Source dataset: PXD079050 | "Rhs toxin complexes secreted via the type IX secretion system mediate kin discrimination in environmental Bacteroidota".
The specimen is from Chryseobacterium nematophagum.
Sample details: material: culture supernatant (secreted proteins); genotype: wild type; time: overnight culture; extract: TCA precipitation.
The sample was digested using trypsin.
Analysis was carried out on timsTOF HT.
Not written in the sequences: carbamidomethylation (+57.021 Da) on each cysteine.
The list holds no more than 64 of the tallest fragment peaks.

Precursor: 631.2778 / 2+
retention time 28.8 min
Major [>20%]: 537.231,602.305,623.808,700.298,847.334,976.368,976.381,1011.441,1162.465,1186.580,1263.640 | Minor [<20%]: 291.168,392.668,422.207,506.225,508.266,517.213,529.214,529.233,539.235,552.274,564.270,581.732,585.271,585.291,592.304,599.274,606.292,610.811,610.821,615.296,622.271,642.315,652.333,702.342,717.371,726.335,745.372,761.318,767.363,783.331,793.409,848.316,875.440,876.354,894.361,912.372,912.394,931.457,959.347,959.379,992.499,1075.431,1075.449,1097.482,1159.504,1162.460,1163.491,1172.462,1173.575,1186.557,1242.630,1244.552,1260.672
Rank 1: VSVEM(+15.99)YDMSGK, probability 99%
Molecular formula: C52H84N12O20S2 | Theoretical neutral mass: 1260.5366 Da | Mass error: +3.5 ppm | Matched intensity: 34% | Bonds covered: 8 of 10 | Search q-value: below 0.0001 | Precursor neutral mass: 1260.541 Da
Fragment assignments:
  291.168 y3
  422.207 y4
  529.214 y9-H2O++
  537.231 y5
  581.732 y10++
  599.274 precursor-CH4SO++
  622.271 precursor-H2O++
  700.298 y6
  783.331 y7-CH4SO
  847.334 y7
  912.372 y8-CH4SO
  959.347 y8-NH3
  976.381 y8
  1011.441 y9-CH4SO
  1075.449 y9
  1162.465 y10